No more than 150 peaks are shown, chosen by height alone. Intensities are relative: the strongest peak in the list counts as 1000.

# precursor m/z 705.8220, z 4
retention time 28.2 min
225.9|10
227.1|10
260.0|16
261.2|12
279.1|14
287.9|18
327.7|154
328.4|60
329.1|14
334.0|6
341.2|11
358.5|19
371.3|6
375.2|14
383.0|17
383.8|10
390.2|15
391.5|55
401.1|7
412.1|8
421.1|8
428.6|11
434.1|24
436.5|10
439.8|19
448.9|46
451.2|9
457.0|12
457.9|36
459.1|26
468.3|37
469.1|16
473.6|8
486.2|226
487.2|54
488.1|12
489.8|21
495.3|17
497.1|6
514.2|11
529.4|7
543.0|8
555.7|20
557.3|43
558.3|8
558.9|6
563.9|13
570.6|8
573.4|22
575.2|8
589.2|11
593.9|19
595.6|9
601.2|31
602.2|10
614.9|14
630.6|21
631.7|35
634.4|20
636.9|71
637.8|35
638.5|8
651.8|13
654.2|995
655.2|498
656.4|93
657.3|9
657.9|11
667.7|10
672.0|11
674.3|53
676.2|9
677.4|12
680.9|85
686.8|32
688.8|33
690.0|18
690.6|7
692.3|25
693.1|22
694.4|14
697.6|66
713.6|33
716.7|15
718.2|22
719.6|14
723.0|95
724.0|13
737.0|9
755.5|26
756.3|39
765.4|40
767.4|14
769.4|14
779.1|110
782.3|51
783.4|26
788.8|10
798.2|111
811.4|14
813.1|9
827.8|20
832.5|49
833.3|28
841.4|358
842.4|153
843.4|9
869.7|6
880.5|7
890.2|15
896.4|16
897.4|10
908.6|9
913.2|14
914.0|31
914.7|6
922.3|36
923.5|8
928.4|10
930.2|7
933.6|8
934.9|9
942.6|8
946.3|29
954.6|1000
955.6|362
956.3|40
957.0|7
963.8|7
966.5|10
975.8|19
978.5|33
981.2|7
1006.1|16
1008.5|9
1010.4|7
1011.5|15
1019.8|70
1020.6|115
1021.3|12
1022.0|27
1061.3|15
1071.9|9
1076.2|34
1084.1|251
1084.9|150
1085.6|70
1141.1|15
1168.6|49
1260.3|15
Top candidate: NGADHLLADAYSGHDGSPEMQPAPQNK
Confidence: 0.99
Modified residues: none; Elemental formula: C118H178N36O43S; Calculated mass: 2819.2569 Da; Bonds covered: 8 of 26; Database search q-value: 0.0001; Source protein: NMDA receptor synaptonuclear signaling and neuronal migration factor (NSMF, Q6X4W1); Position in protein: 42-68; Order not shown by the fragments: N1-A10, Y11-G16, P18-E19, P24-K27
Assignments:
327.7,y6(2+)
486.2,y4
487.2,y4 iso1
489.8,b10(2+)
557.3,y5
558.3,y5 iso1
654.2,y6
655.2,y6 iso1
723.0,b21(3+)
765.4,y7-17
779.1,b23(3+)
782.3,y7
783.4,y7 iso1
798.2,b16(2+)
841.4,b17(2+)
954.6,b19(2+)
978.5,b10
1019.8,b20(2+)
1084.1,b21(2+)

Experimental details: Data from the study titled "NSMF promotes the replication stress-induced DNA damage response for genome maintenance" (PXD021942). Derived from Homo sapiens. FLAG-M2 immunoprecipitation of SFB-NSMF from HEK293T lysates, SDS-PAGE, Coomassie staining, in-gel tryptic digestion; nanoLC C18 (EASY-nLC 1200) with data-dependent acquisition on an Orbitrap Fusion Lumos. Sample details: strain: HEK293T; material: cell lysate; extract: FLAG-M2 immunoprecipitation, in-gel digest. Protease for the digest: trypsin. These are CID spectra acquired on Orbitrap Fusion Lumos. Fragment tolerance: 0.5 m/z.